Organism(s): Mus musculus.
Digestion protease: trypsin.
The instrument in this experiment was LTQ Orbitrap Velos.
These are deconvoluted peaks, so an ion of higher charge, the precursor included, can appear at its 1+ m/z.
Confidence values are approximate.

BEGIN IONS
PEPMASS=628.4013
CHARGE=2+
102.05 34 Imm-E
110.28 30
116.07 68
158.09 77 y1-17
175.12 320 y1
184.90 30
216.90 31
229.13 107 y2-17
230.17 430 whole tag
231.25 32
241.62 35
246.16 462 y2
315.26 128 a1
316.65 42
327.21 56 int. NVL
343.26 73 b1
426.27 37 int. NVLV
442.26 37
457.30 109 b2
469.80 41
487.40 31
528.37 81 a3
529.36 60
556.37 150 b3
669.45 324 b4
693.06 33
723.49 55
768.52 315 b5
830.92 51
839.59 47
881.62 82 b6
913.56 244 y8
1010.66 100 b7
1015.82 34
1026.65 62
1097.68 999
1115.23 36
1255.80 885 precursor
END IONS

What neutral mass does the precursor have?
1254.788 Da, which is the difference m/z − 1.00728 multiplied by 2.

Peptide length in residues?
Residue count: 9.

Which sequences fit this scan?
1. [TMT6plex]-INVLVLEAR: 99%

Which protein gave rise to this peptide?
Amine oxidase [flavin-containing] A (Maoa, Q64133), residues 37 to 45.